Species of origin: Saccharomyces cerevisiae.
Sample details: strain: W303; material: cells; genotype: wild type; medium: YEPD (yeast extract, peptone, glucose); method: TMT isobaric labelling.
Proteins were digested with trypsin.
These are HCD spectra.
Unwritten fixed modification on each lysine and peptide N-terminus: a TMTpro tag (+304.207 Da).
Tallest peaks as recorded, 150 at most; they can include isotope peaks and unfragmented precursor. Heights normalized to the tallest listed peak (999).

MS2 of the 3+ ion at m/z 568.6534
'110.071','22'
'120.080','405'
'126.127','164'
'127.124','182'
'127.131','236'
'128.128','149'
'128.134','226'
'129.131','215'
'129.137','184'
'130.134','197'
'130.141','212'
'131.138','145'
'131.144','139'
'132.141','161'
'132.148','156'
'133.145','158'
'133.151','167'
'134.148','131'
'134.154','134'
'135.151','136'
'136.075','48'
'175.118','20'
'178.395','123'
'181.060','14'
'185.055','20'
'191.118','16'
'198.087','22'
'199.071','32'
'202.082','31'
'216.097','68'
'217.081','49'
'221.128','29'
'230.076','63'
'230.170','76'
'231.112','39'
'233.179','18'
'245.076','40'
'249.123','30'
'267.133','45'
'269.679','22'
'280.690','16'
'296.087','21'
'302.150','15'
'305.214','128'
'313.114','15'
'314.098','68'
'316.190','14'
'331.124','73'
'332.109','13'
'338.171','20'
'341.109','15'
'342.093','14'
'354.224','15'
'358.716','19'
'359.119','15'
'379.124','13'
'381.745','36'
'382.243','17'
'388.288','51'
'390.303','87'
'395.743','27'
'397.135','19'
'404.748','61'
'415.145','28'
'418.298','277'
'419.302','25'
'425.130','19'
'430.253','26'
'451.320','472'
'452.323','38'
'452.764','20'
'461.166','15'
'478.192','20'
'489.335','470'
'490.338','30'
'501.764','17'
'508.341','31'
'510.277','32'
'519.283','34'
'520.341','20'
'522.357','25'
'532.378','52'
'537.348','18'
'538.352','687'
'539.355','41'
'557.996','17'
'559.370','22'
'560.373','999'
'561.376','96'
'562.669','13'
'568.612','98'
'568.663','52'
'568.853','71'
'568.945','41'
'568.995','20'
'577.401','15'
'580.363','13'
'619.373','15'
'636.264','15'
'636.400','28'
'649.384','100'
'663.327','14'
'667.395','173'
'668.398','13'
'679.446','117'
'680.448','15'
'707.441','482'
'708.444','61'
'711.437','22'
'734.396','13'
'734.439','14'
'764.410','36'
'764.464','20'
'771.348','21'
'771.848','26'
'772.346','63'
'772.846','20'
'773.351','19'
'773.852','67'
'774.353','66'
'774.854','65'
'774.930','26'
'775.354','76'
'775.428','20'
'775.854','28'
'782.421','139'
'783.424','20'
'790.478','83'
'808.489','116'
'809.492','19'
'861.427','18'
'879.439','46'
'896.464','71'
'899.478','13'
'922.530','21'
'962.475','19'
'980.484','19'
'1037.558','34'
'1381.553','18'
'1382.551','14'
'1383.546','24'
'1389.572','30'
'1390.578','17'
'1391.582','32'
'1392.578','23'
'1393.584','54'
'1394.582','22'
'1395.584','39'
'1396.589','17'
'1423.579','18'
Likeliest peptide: IAAFTNDESK
How sure: 0.99
Mods: only the fixed ones
Matched intensity: 79%
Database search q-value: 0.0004
Protein match: Large ribosomal subunit protein uL1m (MRPL1, Q04599)
Position in protein: 128-137
Protein's organism: Saccharomyces cerevisiae
Residues the ladder does not order: none
Interpreted peaks:
immonium F	120.080
reporter ion	126.127
reporter ion	127.124
reporter ion	127.131
reporter ion	128.128
reporter ion	128.134
reporter ion	129.131
reporter ion	129.137
reporter ion	130.134
reporter ion	130.141
reporter ion	131.138
reporter ion	131.144
reporter ion	132.141
reporter ion	132.148
reporter ion	133.145
reporter ion	133.151
reporter ion	134.148
reporter ion	134.154
reporter ion	135.151
internal TN-H2O	198.087
internal ES-H2O	199.071
internal ND-CO	202.082
internal TN	216.097
internal ES	217.081
internal FT-CO	221.128
internal ND	230.076
internal FT-H2O	231.112
internal DE	245.076
internal FT	249.123
y2^2	269.679
whole tag	305.214
internal TND-H2O	313.114
internal DES-H2O	314.098
internal TND	331.124
internal DES	332.109
internal NDE-H2O	341.109
internal NDE	359.119
a1	390.303
b1	418.298
b1 M+1	419.302
y1	451.320
y1 M+1	452.323
internal FTND	478.192
b2	489.335
b2 M+1	490.338
y2-H2O	520.341
a3	532.378
y2	538.352
y2 M+1	539.355
b3	560.373
b3 M+1	561.376
y3-H2O	649.384
y3	667.395
y3 M+1	668.398
a4	679.446
a4 M+1	680.448
b4	707.441
b4 M+1	708.444
y4-H2O	764.410
y4	782.421
y4 M+1	783.424
b5-H2O	790.478
b5	808.489
b5 M+1	809.492
y5-NH3	879.439
y5	896.464
b6	922.530
y6-NH3	980.484
b7	1037.558